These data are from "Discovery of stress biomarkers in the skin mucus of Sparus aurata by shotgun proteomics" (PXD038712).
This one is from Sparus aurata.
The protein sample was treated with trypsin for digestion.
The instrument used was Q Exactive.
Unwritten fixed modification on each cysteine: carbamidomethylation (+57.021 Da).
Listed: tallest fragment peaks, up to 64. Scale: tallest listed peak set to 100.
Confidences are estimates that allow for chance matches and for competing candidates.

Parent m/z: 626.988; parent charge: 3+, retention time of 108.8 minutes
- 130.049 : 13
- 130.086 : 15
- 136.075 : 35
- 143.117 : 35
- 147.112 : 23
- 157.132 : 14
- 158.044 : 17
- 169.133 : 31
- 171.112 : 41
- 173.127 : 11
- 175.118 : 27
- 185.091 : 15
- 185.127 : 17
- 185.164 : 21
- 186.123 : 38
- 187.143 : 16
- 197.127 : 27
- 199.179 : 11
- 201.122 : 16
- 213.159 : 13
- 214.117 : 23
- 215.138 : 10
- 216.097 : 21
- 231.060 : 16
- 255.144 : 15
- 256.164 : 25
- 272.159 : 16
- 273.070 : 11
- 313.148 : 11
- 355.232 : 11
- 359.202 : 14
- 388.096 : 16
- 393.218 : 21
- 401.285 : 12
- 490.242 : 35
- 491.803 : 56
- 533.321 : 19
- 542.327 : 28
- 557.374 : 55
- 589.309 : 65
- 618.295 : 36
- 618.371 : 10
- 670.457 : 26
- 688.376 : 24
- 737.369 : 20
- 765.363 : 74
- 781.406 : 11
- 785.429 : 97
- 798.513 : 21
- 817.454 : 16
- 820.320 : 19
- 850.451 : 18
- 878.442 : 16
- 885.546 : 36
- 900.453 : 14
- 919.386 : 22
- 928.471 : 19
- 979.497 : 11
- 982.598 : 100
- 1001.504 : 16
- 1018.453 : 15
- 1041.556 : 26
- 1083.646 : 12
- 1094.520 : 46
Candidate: RFEQGFITDPVVMSPR (secure, 99%)
Modifications: none
Matched intensity: 34%
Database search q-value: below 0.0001
Measured neutral mass: 1877.942 Da
Stretches of unproven order: R1-G5, S14-P15
Fragment matches: 175.118 y1+ | 359.202 y3+ | 490.242 y4+ | 589.309 y5+ | 688.376 y6+ | 785.429 y7+ | 393.218 y7++ | 900.453 y8+ | 1001.504 y9+ | 618.295 b5+ | 765.363 b6+ | 878.442 b7+ | 979.497 b8+ | 1094.520 b9+ | 255.144 y2-NH3+ | 737.369 a6+ | 850.451 a7+